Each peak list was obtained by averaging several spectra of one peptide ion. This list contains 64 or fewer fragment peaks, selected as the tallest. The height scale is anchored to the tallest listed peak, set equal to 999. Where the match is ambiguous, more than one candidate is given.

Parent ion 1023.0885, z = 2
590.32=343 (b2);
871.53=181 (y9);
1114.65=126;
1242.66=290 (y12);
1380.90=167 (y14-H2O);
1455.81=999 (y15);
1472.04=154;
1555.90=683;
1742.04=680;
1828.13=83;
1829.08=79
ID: (+304.21)-WVGGVELELIAIATGGR (confidence 90%)
Modified residues: an iTRAQ 8-plex tag on the N-terminus
Elemental formula: C86[13C]7H153N24[15N]O26
Calculated mass: 2044.1624 Da
Matched intensity: 52%
Source protein: T-complex protein 1 subunit epsilon (CCT5, O04450)
Location: 320-336
Protein's organism: Arabidopsis thaliana

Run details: This sample is of Arabidopsis thaliana origin. Frag. method: CID. Low-resolution MS/MS; allow 0.5 m/z on fragment masses.